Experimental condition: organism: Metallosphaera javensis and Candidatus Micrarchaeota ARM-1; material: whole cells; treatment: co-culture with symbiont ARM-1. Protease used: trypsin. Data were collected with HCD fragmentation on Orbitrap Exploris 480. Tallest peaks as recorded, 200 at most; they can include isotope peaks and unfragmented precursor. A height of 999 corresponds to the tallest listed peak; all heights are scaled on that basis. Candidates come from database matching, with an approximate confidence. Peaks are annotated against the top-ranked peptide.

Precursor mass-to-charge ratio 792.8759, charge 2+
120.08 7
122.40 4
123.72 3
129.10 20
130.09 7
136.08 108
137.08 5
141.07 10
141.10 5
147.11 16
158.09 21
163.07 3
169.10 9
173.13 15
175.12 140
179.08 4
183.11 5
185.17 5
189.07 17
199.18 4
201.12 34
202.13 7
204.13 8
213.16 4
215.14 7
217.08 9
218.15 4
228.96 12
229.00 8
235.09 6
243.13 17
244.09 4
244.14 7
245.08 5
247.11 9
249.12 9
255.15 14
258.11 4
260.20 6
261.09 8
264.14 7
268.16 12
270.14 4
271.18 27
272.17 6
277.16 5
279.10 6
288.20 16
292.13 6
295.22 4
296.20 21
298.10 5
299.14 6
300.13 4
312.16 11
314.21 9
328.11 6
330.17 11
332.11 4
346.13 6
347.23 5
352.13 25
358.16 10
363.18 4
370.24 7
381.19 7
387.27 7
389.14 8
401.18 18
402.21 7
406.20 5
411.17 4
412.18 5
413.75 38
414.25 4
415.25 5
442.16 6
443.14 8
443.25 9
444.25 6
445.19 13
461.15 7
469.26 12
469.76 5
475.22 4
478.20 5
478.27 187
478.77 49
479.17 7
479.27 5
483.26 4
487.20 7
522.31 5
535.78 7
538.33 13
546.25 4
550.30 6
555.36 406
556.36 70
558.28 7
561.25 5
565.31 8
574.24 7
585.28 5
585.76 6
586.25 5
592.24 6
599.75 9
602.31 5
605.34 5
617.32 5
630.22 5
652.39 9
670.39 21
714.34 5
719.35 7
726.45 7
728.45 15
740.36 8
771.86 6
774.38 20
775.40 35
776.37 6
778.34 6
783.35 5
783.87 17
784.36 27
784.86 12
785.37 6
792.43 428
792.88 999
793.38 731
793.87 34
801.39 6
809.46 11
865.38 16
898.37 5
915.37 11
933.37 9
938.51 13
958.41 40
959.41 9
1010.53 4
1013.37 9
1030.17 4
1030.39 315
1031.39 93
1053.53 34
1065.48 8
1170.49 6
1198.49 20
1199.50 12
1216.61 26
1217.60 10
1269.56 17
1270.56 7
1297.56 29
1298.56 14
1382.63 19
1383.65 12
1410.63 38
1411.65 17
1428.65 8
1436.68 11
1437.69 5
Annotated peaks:
136.08,immonium Y
137.08,immonium Y isotope
141.10,internal-PA-CO
158.09,y1-NH3
169.10,internal-PA
175.12,y1
185.17,internal-VL-CO
189.07,b2
213.16,internal-VL
217.08,internal-DE-CO
245.08,internal-DE
268.16,internal-PAV
271.18,y2-NH3
279.10,internal-YD
288.20,y2
352.13,b3
370.24,y3-NH3
387.27,y3
401.18,internal-DER
413.75,y7++
414.25,y7++ isotope
442.16,internal-YYD
469.26,y8-H2O++
469.76,y8-H2O++ isotope
478.27,y8++
478.77,y8++ isotope
479.27,y8++ 2nd isotope
535.78,y9++
538.33,y5-NH3
555.36,y5
556.36,y5 isotope
599.75,b10++
670.39,y6
783.87,precursor-H2O++
784.36,precursor-NH3++
784.86,precursor-NH3++ isotope
785.37,precursor-NH3++ 2nd isotope
792.88,precursor++
793.38,precursor++ isotope
809.46,y7-NH3
915.37,b7
938.51,y8-NH3
1013.37,b8-NH3
1030.39,b8
1031.39,b8 isotope
1053.53,y9-NH3
1170.49,a10
1198.49,b10
1199.50,b10 isotope
1410.63,b12
1436.68,y12-NH3
1437.69,y12-NH3 isotope
Putative peptide: MGYYDERDPAVLR, probability 99%
Precursor error: -1.9 ppm
Intensity explained: 72%
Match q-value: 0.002
Precursor neutral mass: 1583.737 Da
Residues the ladder does not order: M1-G2, P9-A10